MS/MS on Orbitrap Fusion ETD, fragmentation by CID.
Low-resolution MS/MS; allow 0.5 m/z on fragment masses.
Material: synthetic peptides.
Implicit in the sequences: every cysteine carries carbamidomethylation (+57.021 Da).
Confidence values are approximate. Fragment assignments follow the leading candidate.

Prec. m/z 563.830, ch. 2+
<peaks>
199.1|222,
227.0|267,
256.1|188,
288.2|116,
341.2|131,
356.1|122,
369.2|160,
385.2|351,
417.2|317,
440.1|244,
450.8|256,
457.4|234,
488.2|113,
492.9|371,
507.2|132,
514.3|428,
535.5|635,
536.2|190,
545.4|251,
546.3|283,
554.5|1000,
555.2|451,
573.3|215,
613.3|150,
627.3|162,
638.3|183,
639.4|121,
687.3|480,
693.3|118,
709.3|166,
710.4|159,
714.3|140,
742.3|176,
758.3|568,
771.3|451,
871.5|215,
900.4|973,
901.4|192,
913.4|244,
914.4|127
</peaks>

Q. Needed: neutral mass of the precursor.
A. It comes to 1125.645 Da, via (m/z − 1.00728) × 2.

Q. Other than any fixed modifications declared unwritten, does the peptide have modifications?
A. Modifications to report: none.

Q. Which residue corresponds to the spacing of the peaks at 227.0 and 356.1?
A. Gap of 129.1 observed, consistent with residue mass 129.0 for glutamate (E).

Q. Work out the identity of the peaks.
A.
288.2	y2
385.2	y3
514.3	y4
627.3	y5
714.3	y6
771.3	y7
900.4	y8
450.8	y8 2+
507.2	y9 2+
227.0	b2
356.1	b3
613.3	b6
742.3	b7
199.1	a2
554.5	p-H2O 2+
901.4	y8 13C

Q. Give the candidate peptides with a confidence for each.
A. ILEGSLEPLR, 90%